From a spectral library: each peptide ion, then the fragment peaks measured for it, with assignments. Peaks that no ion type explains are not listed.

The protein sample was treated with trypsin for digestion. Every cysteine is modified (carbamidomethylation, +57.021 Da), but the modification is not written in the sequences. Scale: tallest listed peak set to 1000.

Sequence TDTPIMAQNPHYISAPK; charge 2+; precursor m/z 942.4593
(217.084;352) = b2
(413.224;426) = int. PIMA
(415.182;282) = b4
(515.324;634) = y5
(595.272;301) = b11-NH3++
(655.324;423) = int. PIMAQN
(678.384;352) = y6
(815.434;142) = y7
(912.495;1000) = y8
(1026.528;211) = y9
(1052.465;160) = b10-NH3
(1225.654;563) = y11
(1339.631;214) = y12-NH3
Match confidence: almost certain

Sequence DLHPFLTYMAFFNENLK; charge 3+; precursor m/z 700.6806
(147.113;52) = y1
(191.117;32) = int. AF-CO
(201.124;81) = a2
(203.085;35) = int. MA
(219.113;59) = int. AF
(366.177;256) = b3
(374.242;59) = y3
(503.284;65) = y4
(617.328;530) = y5
(723.385;182) = b6
(764.390;1000) = y6
(806.421;428) = b7-H2O
(824.426;426) = b7
(894.452;56) = y7-NH3
(911.463;770) = y7
(969.486;364) = b8-H2O
(982.508;685) = y8
(987.498;665) = b8
(1118.538;210) = b9
(1189.579;216) = b10
Match confidence: almost certain

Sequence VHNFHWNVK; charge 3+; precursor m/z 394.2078
(120.081;400) = imm F
(130.089;705) = y1-NH3
(237.136;1000) = b2
(246.180;326) = y2
(343.202;400) = y3-NH3
(351.177;527) = b3
(360.223;446) = y3
(472.740;270) = y7++
(541.262;324) = y8++
(546.309;473) = y4
(683.359;261) = y5
(830.424;321) = y6
Match confidence: almost certain